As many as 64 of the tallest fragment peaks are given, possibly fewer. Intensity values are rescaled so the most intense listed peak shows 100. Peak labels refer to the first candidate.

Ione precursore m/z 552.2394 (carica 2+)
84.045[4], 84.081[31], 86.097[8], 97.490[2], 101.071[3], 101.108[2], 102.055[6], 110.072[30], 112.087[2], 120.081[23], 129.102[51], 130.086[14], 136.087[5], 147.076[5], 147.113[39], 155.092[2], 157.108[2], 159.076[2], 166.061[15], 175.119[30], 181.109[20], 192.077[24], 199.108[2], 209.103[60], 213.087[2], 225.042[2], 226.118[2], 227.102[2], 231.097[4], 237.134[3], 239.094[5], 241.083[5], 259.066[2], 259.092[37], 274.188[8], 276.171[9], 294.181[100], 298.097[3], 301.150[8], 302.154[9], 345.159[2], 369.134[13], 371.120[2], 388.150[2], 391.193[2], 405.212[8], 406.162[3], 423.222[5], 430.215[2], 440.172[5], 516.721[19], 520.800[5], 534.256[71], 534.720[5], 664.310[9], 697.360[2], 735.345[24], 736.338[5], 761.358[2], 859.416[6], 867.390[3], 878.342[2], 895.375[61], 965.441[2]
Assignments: {"y1": 175.119, "y3": 391.193, "y5": 664.310, "y6": 735.345, "y7": 895.375, "y8²⁺": 516.721, "b2": 209.103, "b3": 369.134, "b4": 440.172, "y1-H2O": 157.108, "y7-NH3": 878.342, "a2": 181.109, "C(cam)AI internal": 345.159, "imm. L/I": 86.097, "imm. H": 110.072, "imm. R-NH3": 112.087}
Peptide: AHC(cam)AIC(cam)TDR
Confidence: 0.99
Theoretical neutral mass: 1102.4648 Da
Error: -0.5 ppm
Share of listed intensity explained: 34%
Cleavages seen: 6 of 8
Protein: Protein kinase C iota type (Prkci, Q62074)
Protein positions: 152-160
Taxon: Mus musculus
Measured neutral mass: 1102.464 Da

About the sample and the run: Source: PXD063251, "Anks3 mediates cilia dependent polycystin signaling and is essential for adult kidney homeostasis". Species of origin: Mus musculus. The sample: strain: Pkd1 flox/flox; Pax8rtTA; TetOCre; material: primary kidney cell culture; extract: anti-Anks3 immunoprecipitate, 75 kDa gel band. The enzyme used for digestion was trypsin. The spectra were recorded on Q Exactive Plus.